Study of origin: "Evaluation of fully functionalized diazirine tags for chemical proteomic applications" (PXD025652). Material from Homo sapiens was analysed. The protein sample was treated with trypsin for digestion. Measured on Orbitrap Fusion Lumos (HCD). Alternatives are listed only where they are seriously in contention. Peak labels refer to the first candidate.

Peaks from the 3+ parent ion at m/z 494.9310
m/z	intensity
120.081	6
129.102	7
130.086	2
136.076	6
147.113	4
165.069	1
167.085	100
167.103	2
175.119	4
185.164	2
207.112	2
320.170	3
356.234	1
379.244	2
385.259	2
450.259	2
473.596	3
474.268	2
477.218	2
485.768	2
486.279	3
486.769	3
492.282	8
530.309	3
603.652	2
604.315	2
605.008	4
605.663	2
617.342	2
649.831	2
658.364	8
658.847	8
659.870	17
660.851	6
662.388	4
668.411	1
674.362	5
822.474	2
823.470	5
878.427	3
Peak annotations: y1 147.11 | y4 492.28 | y6 662.39 | b2 320.17 | b4 530.31 | b5 617.34 | b6 674.36 | b8 878.43 | y1-H2O 129.10 | y1-NH3 130.09 | y4-H2O 474.27 | precursor-CH4SO+++ 473.60 | Imm-F 120.08 | Imm-Y 136.08
Suggested sequence: RYPLSGM[Oxidation]GLPTFK
Estimated confidence: confident, 99%
Modified residues: oxidation on M7 | Chemical formula: C68H107N17O18S | Calculated monoisotopic mass: 1481.7701 Da | Precursor mass error: +0.7 ppm | Share of listed intensity explained: 24% | Bond coverage: 8 of 12 | From protein: Alkyldihydroxyacetonephosphate synthase, peroxisomal (AGPS, O00116) | Residues: 117-129 | Protein's organism: Homo sapiens | Neutral mass: 1481.771 Da | Order not fixed by the main ion series: R1-Y2, P3-L4, P10-F12